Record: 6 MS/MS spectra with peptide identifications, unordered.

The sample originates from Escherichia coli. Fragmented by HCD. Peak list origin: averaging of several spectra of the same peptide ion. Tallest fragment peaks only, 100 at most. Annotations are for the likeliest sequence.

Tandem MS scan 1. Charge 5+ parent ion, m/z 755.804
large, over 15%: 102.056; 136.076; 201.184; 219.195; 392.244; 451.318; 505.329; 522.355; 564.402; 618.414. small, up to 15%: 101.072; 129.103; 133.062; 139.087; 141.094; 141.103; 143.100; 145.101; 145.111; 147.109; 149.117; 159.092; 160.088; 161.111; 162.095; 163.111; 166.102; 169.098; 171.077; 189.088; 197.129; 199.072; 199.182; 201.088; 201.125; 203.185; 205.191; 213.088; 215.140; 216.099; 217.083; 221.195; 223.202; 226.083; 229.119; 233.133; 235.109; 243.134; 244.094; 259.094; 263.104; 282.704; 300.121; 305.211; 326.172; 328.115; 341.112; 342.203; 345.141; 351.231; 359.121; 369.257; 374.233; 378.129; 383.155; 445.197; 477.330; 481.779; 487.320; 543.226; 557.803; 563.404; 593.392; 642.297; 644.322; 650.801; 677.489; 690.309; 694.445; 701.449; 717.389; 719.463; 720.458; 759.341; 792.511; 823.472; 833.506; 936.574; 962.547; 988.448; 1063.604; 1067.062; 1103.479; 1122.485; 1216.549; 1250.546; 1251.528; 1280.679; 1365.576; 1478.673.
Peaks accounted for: 451.318: y1+ +K(+304.21) | 564.402: y2+ +L | 282.704: y2++ | 677.489: y3+ +I | 792.511: y4+ +D | 392.244: b1+ +(+304.21)-S | 505.329: b2+ +L | 618.414: b3+ +L | 719.463: b4+ +T | 833.506: b5+ +N | 962.547: b6+ +E | 1063.604: b7+ +T | 1067.062: b16++ | 487.320: b2-H2O+ | 701.449: b4-H2O+ | 477.330: a2+ | 342.203: internal LDL | 345.141: internal TNE | 378.129: internal DFD | 445.197: internal SELD | 101.072: immonium Q | 102.056: immonium E | 305.211: whole tag | 720.458: b4+ 13C
Peptide: (+304.21)-SLLTNETSELDLLDQRPFDQTDFDILK(+304.21)
Chance of being right: 0.90
Calculated mass: 3773.9825 Da | Share of listed intensity explained: 40%

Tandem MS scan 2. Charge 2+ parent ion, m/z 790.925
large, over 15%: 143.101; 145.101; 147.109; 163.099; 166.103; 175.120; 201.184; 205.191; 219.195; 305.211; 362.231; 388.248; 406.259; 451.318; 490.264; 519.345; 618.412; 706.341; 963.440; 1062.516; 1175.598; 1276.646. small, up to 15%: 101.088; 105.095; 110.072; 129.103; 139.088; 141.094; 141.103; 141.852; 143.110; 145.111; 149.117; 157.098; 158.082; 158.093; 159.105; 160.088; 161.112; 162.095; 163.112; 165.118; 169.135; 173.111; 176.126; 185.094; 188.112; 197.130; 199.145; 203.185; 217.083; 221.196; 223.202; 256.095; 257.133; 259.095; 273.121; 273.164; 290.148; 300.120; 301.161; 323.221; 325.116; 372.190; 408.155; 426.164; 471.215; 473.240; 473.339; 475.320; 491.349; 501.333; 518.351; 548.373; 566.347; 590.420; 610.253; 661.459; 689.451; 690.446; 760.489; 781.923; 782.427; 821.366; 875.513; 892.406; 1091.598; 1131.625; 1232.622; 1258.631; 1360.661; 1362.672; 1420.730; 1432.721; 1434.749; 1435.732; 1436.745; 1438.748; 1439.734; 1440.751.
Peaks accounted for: 175.120: y1+ +R | 290.148: y2+ +D | 490.264: y4+ +TV | 706.341: y6+ +SE | 821.366: y7+ +D | 892.406: y8+ +A | 963.440: y9+ +A | 1062.516: y10+ +V | 1175.598: y11+ +L | 406.259: b1+ +(+304.21)-T | 519.345: b2+ +L | 618.412: b3+ +V | 689.451: b4+ +A | 760.489: b5+ +A | 875.513: b6+ +D | 1091.598: b8+ +SE | 158.093: y1-NH3+ | 273.121: y2-NH3+ | 372.190: y3-NH3+ | 473.240: y4-NH3+ | 501.333: b2-H2O+ | 491.349: a2+ | 590.420: a3+ | 661.459: a4+ | 781.923: precursor-H2O++ | 782.427: precursor-NH3++ | 305.211: whole tag | 176.126: y1+ 13C | 690.446: b4+ 13C
Peptide: (+304.21)-TLVAADSETVDR
Chance of being right: 0.99
Calculated mass: 1579.8360 Da | Share of listed intensity explained: 42%

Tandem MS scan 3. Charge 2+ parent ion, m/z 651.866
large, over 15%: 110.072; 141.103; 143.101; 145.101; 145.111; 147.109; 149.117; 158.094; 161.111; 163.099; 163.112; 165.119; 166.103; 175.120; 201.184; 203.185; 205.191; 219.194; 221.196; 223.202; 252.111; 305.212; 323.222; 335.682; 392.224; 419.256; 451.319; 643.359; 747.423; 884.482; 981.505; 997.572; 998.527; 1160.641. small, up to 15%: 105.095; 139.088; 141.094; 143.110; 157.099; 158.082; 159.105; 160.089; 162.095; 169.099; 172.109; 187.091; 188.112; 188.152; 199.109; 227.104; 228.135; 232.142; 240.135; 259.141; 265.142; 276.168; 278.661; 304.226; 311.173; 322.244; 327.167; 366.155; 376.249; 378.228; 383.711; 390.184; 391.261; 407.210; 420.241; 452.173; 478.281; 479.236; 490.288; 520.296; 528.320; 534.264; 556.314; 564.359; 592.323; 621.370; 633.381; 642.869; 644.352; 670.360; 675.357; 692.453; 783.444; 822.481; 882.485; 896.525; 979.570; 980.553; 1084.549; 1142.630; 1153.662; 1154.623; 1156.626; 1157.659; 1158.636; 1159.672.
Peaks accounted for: 175.120: y1+ +R | 276.168: y2+ +T | 407.210: y3+ +M | 520.296: y4+ +I | 633.381: y5+ +L | 747.423: y6+ +N | 884.482: y7+ +H | 419.256: b1+ +(+304.21)-N | 556.314: b2+ +H | 670.360: b3+ +N | 783.444: b4+ +L | 392.224: b4++ | 896.525: b5+ +I | 158.094: y1-NH3+ | 259.141: y2-NH3+ | 390.184: y3-NH3+ | 383.711: b4-NH3++ | 391.261: a1+ | 528.320: a2+ | 642.869: precursor-H2O++ | 643.359: precursor-NH3++ | 478.281: internal HNLI | 110.072: immonium H | 305.212: whole tag
Peptide: (+304.21)-NHNLIMTR
Chance of being right: 0.99
Calculated mass: 1301.7181 Da | Share of listed intensity explained: 26%

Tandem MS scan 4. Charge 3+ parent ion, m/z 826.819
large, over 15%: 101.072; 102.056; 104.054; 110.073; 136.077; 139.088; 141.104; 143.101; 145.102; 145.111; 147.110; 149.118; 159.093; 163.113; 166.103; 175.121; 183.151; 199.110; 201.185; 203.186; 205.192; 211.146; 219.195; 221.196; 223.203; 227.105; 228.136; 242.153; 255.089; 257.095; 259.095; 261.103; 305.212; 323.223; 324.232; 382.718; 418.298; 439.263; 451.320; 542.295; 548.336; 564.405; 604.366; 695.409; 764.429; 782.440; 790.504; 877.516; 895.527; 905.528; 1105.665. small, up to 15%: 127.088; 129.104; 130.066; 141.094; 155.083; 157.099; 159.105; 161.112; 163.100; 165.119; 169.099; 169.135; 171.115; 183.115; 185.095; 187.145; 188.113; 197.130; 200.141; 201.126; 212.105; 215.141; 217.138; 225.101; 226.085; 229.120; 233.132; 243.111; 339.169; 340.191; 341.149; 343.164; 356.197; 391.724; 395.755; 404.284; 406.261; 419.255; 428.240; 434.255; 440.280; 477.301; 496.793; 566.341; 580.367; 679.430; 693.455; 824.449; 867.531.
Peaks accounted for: 451.320: y1+ +K(+304.21) | 564.405: y2+ +L | 693.455: y3+ +E | 790.504: y4+ +P | 395.755: y4++ | 905.528: y5+ +D | 406.261: b1+ +(+304.21)-T | 477.301: b2+ +A | 548.336: b3+ +A | 695.409: b4+ +F | 782.440: b5+ +S | 895.527: b6+ +L | 1105.665: b8+ +PL | 764.429: b5-H2O+ | 877.516: b6-H2O+ | 867.531: a6+ | 324.232: internal LPL | 340.191: internal PEL | 343.164: internal NLD | 356.197: internal LQN | 566.341: internal PLLQN | 101.072: immonium Q | 102.056: immonium E | 305.212: whole tag
Peptide: (+304.21)-TAAFSLPLLQNLDPELK(+304.21)
Chance of being right: 0.99
Calculated mass: 2477.4355 Da | Share of listed intensity explained: 33%

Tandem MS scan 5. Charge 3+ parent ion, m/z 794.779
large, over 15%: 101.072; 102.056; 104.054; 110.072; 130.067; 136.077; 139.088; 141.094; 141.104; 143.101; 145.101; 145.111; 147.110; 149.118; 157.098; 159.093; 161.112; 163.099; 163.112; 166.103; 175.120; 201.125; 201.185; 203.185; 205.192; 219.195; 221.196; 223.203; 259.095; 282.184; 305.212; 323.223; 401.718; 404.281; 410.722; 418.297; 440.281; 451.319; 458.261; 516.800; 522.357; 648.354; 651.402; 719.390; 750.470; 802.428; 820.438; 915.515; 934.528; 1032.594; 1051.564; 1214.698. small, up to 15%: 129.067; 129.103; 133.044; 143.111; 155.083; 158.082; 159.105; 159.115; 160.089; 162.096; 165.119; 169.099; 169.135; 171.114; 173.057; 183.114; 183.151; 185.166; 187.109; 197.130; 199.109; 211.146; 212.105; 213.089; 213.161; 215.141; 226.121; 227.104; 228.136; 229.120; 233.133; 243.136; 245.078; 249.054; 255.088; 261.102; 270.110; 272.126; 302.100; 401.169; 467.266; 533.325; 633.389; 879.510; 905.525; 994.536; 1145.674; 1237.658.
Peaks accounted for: 451.319: y1+ +K(+304.21) | 522.357: y2+ +A | 651.402: y3+ +E | 750.470: y4+ +V | 879.510: y5+ +E | 994.536: y6+ +D | 1051.564: y7+ +G | 1237.658: y9+ +SV | 404.281: b1+ +(+304.21)-V | 533.325: b2+ +E | 648.354: b3+ +D | 719.390: b4+ +A | 820.438: b5+ +T | 1032.594: b7+ +LV | 1145.674: b8+ +L | 633.389: y3-H2O+ | 802.428: b5-H2O+ | 915.515: b6-H2O+ | 1214.698: b9-H2O+ | 272.126: internal VGD | 302.100: internal GDE | 401.169: internal VGDE | 102.056: immonium E | 305.212: whole tag
Peptide: (+304.21)-VEDATLVLSVGDEVEAK(+304.21)
Chance of being right: 0.99
Calculated mass: 2381.3151 Da | Share of listed intensity explained: 32%

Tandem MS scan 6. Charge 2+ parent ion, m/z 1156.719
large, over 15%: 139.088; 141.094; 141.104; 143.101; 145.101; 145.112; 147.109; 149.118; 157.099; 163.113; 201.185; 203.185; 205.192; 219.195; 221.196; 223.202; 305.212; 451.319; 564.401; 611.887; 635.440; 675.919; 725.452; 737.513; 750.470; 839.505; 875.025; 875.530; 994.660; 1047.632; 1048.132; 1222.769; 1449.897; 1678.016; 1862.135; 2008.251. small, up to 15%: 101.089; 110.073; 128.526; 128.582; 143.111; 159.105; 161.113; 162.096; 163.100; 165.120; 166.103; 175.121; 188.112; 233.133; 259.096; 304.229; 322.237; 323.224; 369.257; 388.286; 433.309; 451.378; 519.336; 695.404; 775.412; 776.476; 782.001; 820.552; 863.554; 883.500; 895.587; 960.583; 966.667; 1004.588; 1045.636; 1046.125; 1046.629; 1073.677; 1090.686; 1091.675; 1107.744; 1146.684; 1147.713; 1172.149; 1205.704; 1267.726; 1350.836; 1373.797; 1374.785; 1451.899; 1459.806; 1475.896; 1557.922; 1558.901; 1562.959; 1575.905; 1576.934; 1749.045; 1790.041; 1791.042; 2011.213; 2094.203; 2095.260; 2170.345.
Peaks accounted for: 451.319: y1+ +K(+304.21) | 564.401: y2+ +L | 635.440: y3+ +A | 750.470: y4+ +D | 863.554: y5+ +L | 1090.686: y7+ +QV | 1205.704: y8+ +D | 1575.905: y12+ | 737.513: b1+ +(+304.21)-K(+304.21) | 895.587: b3+ +TG | 994.660: b4+ +V | 1107.744: b5+ +L | 1222.769: b6+ +D | 611.887: b6++ | 1350.836: b7+ +Q | 675.919: b7++ | 1449.897: b8+ +V | 725.452: b8++ | 1562.959: b9+ +L | 782.001: b9++ | 1678.016: b10+ +D | 839.505: b10++ | 1749.045: b11+ +A | 875.025: b11++ | 1862.135: b12+ +L | 433.309: y1-H2O+ | 1557.922: y12-H2O+ | 1558.901: y12-NH3+ | 820.552: b2-H2O+ | 966.667: a4+ | 1147.713: precursor-H2O++ | 305.212: whole tag | 875.530: b11++ 13C | 1091.675: y7+ 13C | 1576.934: y12+ 13C
Peptide: (+304.21)-K(+304.21)TGVLDQVLDALK(+304.21)
Chance of being right: 0.99
Calculated mass: 2311.4243 Da | Share of listed intensity explained: 44%